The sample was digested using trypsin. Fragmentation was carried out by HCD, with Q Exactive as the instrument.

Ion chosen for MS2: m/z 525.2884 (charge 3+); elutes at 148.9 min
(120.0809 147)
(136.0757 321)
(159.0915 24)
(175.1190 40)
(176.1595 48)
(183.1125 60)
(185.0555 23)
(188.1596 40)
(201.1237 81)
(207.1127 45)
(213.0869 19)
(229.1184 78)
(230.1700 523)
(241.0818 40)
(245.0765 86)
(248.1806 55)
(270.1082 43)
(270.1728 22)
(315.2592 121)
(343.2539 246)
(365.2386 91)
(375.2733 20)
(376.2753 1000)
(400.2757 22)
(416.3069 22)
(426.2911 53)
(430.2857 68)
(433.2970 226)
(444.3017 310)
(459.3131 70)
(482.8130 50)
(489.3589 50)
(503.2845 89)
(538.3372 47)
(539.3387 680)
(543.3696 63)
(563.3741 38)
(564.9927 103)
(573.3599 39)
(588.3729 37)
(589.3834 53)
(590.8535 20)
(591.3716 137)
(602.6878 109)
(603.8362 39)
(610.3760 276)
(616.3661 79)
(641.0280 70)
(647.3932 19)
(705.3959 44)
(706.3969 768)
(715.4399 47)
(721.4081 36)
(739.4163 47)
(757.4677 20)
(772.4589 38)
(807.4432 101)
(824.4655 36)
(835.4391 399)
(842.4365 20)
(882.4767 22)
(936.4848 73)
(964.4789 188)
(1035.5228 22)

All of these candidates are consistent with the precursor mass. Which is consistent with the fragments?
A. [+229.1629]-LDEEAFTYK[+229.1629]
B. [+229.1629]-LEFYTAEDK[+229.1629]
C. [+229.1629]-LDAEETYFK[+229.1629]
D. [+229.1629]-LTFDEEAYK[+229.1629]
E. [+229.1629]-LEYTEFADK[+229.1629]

Option D.

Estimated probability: 0.99
Ion assignments: [(376.2753, "y(1)"), (539.3387, "y(2)"), (270.1728, "y(2)++"), (610.3760, "y(3)"), (739.4163, "y(4)"), (343.2539, "b(1)"), (444.3017, "b(2)"), (591.3716, "b(3)"), (706.3969, "b(4)"), (835.4391, "b(5)"), (964.4789, "b(6)"), (1035.5228, "b(7)"), (721.4081, "y(4)-H2O"), (426.2911, "b(2)-H2O"), (573.3599, "b(3)-H2O"), (315.2592, "a(1)"), (416.3069, "a(2)"), (563.3741, "a(3)"), (807.4432, "a(5)"), (936.4848, "a(6)"), (245.0765, "int DE"), (120.0809, "F immonium"), (136.0757, "Y immonium"), (230.1700, "intact tag")]